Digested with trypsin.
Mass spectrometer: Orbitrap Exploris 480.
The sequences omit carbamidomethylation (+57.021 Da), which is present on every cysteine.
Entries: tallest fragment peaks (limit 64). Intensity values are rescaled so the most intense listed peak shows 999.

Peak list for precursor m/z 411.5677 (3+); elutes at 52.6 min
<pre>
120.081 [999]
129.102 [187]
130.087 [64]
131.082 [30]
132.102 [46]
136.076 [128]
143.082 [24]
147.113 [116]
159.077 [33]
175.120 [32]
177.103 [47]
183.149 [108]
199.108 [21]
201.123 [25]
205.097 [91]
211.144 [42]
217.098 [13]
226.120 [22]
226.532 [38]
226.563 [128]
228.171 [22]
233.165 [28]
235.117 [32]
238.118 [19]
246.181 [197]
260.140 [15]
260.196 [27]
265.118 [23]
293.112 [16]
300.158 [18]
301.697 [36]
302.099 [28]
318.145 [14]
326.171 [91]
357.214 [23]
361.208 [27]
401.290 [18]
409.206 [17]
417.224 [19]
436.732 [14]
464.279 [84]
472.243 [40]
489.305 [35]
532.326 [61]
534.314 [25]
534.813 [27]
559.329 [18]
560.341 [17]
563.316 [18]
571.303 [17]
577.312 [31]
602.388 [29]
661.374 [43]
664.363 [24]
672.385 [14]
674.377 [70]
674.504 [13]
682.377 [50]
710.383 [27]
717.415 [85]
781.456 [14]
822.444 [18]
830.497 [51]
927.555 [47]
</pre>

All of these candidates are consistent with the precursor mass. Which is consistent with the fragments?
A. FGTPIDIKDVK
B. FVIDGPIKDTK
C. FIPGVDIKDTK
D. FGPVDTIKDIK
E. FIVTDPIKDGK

A, sequence FGTPIDIKDVK. Matches (b and y ions) = 11 for A, 1 for B, 1 for C, 3 for D and 2 for E.

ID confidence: almost certain
Peak labels:
147.11  y_1 +K
246.18  y_2 +V
361.21  y_3 +D
489.31  y_4 +K
602.39  y_5 +I
301.70  y_5++
717.42  y_6 +D
830.50  y_7 +I
927.56  y_8 +P
464.28  y_8++
205.10  b_2 +FG
129.10  y_1-H2O
130.09  y_1-NH3
228.17  y_2-H2O
534.31  y_10-H2O++
177.10  a_2
131.08  internal-GT-CO
159.08  internal-GT
183.15  internal-PI-CO
199.11  internal-TP
211.14  internal-PI
326.17  internal-PID
357.21  internal-DIK
472.24  internal-DIKD
682.38  internal-PIDIKD
120.08  immonium F
534.81  y_10-H2O++ isotope